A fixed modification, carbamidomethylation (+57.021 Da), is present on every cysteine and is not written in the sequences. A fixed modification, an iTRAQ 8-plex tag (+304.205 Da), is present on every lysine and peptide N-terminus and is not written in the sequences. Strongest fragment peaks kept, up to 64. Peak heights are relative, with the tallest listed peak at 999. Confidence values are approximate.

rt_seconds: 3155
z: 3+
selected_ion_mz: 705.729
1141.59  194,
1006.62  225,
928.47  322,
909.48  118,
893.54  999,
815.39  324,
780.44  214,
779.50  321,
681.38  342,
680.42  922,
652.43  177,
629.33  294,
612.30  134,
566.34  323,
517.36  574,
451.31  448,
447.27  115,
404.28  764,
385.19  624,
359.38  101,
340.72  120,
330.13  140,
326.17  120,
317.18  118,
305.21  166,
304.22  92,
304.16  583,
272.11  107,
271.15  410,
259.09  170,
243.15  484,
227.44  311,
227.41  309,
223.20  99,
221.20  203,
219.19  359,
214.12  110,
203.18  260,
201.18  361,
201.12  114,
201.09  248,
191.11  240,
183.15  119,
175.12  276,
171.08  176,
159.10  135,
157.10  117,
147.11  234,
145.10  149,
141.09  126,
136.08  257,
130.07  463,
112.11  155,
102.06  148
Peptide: VLYVGGLAEEVDDK, probability 99%
PTMs: only the fixed ones | Formula: C81[13C]14H155N21[15N]2O30 | Intensity explained: 39% | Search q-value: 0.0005 | Observed mass: 2114.165 Da
Peaks accounted for: 102.06: E immonium, 136.08: Y immonium, 404.28: b(1), 451.31: y(1), 517.36: b(2), 566.34: y(2), 652.43: a(3), 680.42: b(3), 681.38: y(3), 779.50: b(4), 780.44: y(4), 893.54: b(6), 909.48: y(5), 1006.62: b(7)

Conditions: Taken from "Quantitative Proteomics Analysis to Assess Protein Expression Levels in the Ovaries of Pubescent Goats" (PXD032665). The sample originates from Capra hircus. Conditions of this sample: strain: Anhui white goat; material: ovary; itraq mix: prepubertal and pubertal ovaries. Protease used: trypsin. Note that the instrument was Q Exactive HF.